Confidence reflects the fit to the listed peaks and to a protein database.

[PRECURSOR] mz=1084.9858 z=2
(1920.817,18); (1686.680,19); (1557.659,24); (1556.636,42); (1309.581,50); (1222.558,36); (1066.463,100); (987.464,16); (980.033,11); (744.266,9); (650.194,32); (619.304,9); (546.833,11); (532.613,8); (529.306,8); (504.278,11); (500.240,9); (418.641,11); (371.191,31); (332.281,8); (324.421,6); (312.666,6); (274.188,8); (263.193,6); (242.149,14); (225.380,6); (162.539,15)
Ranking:
- LQELESC(cam)SGVGSTSDDTEVR (0.90)
Modified residues: carbamidomethylation on C7
Formula: C85H141N25O39S
Error: +1.4 ppm
Share of listed intensity explained: 57%
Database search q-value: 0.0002
Order taken from the database: L1-Q2, L4-E5, S6-C7, G9-V10, G11-D15, T17-E18, V19-R20
Fragment matches: {"242.15": "b2", "274.19": "y2", "371.19": "b3", "504.28": "y4", "619.30": "y5", "1066.46": "y10", "1222.56": "y12", "1309.58": "y13", "1556.64": "y15"}

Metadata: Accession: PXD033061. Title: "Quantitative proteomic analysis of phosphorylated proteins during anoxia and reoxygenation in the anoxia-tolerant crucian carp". Taxonomy: Carassius carassius. Conditions of this sample: material: brain; extract: phosphopeptides (TiO2 enrichment). Enzymatic digestion was performed using trypsin. Measurements were performed with Q Exactive as the instrument.